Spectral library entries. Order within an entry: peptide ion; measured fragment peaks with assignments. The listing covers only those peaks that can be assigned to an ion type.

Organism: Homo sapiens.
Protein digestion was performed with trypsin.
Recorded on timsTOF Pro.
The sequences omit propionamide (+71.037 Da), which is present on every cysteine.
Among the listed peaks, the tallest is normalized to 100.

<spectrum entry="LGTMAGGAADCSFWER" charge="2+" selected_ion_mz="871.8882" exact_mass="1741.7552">
<MZ>254.1505 272.1065 272.1622 290.1179 304.1648 361.1554 385.1926 403.2010 446.2439 456.2281 474.2394 490.2427 503.2660 513.2507 531.2567 560.2828 570.2697 588.2856 631.3234 637.3073 641.3071 659.3184 670.7887 712.3466 724.3381 730.3546 736.3056 777.8284 786.8348 806.8373 815.3488 845.3816 862.8760 898.3867 1013.4115 1084.4518 1155.4879 1212.5068 1253.5227 1269.5269 1340.5618 1471.5995</MZ>
<RelativeIntensity>12.0 7.9 20.2 8.9 10.3 31.1 11.3 9.8 23.0 20.1 36.5 42.2 10.7 17.7 7.8 5.7 11.4 4.7 8.9 22.3 34.0 21.8 14.1 15.1 28.8 12.0 6.1 5.0 7.5 4.5 7.7 12.4 30.2 31.9 40.4 54.8 18.6 35.9 4.7 100.0 55.9 5.9</RelativeIntensity>
<assignment>"b3-18" "int(GTM-18)" "b3" "int(GTM)" "y2" "int(GTMA)" "b4-18" "b4" "a5" "b5-18" "b5" "y3" "a6" "b6-18" "b6" "a7" "b7-18" "b7" "a8" "y4" "b8-18" "b8" "y12^2+" "b9-18" "y5" "b9" "y13^2+" "y14-18^2+" "y14^2+" "y15-17^2+" "y15^2+" "b10" "parent-18^2+" "y6" "y7" "y8" "y9" "y10" "b13" "y11" "y12" "y13"</assignment>
</spectrum>
Est. probability: 99%